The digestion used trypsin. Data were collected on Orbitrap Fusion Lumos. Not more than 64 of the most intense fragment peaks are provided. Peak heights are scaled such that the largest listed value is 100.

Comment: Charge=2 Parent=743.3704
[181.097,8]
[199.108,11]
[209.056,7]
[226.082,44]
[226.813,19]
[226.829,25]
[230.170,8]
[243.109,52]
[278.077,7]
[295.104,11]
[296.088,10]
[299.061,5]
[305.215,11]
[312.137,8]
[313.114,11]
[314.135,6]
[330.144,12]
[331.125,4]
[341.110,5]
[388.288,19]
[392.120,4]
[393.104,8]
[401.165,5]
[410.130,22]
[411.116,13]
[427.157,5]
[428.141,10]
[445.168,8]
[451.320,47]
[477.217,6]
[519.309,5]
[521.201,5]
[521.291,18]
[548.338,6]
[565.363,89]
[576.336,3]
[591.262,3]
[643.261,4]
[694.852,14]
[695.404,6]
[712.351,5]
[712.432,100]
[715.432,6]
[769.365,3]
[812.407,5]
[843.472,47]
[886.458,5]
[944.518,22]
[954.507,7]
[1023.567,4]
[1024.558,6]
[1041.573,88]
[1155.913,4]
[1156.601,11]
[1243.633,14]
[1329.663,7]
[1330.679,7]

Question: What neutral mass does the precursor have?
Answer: It is 1484.726 Da, since (m/z − 1.00728) × 2 gives that value.

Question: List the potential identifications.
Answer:
1. NQSDPTMFNK(tmtpro) (0.99)

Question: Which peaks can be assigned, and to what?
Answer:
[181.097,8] [int. PT-H2O]
[199.108,11] [int. PT]
[209.056,7] [?]
[226.082,44] [b2-NH3+]
[226.813,19] [?]
[226.829,25] [?]
[230.170,8] [?]
[243.109,52] [b2+]
[278.077,7] [?]
[295.104,11] [?]
[296.088,10] [?]
[299.061,5] [?]
[305.215,11] [intact tag]
[312.137,8] [?]
[313.114,11] [b3-NH3+]
[314.135,6] [int. DPT]
[330.144,12] [b3+]
[331.125,4] [int. QSD]
[341.110,5] [?]
[388.288,19] [?]
[392.120,4] [?]
[393.104,8] [?]
[401.165,5] [int. SDPT]
[410.130,22] [?]
[411.116,13] [?]
[427.157,5] [b4-H2O+]
[428.141,10] [b4-NH3+]
[445.168,8] [b4+]
[451.320,47] [y1+]
[477.217,6] [int. PTMF]
[519.309,5] [?]
[521.201,5] [?]
[521.291,18] [y6++]
[548.338,6] [y2-NH3+]
[565.363,89] [y2+]
[576.336,3] [?]
[591.262,3] [int. PTMFN]
[643.261,4] [?]
[694.852,14] [?]
[695.404,6] [y3-NH3+]
[712.351,5] [?]
[712.432,100] [y3+]
[715.432,6] [?]
[769.365,3] [?]
[812.407,5] [?]
[843.472,47] [y4+]
[886.458,5] [?]
[944.518,22] [y5+]
[954.507,7] [?]
[1023.567,4] [y6-H2O+]
[1024.558,6] [?]
[1041.573,88] [y6+]
[1155.913,4] [?]
[1156.601,11] [y7+]
[1243.633,14] [y8+]
[1329.663,7] [?]
[1330.679,7] [?]

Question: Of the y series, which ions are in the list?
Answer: y1, y2, y3, y4, y5, y6, y7 and y8.

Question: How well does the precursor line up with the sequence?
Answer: The m/z should be 743.3700 in theory, so the error is +0.6 ppm.

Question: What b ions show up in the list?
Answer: b2, b3 and b4.